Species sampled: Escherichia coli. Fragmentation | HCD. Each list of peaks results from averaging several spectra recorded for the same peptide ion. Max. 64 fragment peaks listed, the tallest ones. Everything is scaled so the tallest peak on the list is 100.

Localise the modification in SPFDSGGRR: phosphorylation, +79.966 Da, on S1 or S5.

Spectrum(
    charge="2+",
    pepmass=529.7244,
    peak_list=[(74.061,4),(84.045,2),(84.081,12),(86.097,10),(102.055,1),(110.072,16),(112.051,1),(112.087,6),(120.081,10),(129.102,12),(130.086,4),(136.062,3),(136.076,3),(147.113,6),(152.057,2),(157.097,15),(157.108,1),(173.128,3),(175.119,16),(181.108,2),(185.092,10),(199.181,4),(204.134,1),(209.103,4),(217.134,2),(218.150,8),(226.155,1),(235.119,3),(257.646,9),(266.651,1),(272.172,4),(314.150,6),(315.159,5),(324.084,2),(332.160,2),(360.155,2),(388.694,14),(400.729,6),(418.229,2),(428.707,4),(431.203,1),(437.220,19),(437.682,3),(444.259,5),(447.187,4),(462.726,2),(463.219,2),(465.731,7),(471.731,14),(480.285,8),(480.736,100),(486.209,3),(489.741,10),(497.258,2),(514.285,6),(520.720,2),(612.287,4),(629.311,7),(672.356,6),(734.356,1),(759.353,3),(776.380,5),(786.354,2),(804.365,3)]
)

The site is S5: SPFDS(ph)GGRR. Looking at b2 at 185.092, b4 at 447.187 and y8++ at 486.209, the match is with S5, not with S1.

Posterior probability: 99%
Peak identities: y1 175.119, y7++ 437.682, y8++ 486.209, b2 185.092, b3 332.160, b4 447.187, y1-H2O 157.108, y5-H3PO4 514.285, y5-H3PO4++ 257.646, y6-H3PO4 629.311, y6-H3PO4++ 315.159, y7-H3PO4 776.380, y7-H3PO4++ 388.694, y8-H3PO4++ 437.220, b3-H2O 314.150, b8-H3PO4 786.354, a2 157.097, precursor-H3PO4++ 480.736, precursor-H2O++ 520.720, int. PFD 360.155, immonium R-NH3 112.087, immonium F 120.081